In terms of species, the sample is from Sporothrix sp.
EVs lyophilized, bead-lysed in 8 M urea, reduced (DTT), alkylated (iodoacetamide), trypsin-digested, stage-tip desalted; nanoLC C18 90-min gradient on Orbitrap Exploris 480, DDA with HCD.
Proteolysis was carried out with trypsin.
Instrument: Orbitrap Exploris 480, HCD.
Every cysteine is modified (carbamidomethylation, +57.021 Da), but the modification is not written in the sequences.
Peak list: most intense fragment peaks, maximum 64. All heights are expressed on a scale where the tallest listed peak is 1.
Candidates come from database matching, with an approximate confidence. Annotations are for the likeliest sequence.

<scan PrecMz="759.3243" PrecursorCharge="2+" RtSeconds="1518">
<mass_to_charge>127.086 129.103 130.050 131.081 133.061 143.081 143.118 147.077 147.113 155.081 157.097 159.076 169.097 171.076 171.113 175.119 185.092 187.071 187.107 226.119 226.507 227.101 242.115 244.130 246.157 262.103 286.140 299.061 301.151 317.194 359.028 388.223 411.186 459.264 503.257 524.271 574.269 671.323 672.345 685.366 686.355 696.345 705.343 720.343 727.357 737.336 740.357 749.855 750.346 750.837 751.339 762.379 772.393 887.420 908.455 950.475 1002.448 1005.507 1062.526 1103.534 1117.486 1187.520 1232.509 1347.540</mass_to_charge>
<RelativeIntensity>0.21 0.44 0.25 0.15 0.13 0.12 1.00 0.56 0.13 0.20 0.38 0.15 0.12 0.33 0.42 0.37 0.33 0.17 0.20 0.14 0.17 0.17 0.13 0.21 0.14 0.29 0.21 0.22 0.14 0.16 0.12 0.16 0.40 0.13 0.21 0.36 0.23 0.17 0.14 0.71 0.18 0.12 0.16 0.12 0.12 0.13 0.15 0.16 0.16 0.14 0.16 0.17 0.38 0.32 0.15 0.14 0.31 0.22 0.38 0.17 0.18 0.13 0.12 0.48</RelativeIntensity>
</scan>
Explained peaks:
mz,ion
175.12,y1 +R
246.16,y2 +A
317.19,y3 +A
388.22,y4 +A
459.26,y5 +A
685.37,y7 +PE
772.39,y8 +S
887.42,y9 +D
1002.45,y10 +D
1117.49,y11 +D
1232.51,y12 +D
1347.54,y13 +D
171.11,b2 +AV
286.14,b3 +D
143.12,a2
Peptide: AVDDDDDSPEAAAAR
Estimated confidence: 0.99
Elemental formula: C59H92N18O29
Precursor mass error: +4.1 ppm
Backbone bonds with an ion: 12 of 14
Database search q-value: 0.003
Neutral mass: 1516.634 Da
Cleavage: one end was not made by the enzyme
Order not fixed by the main ion series: A1-V2, P9-E10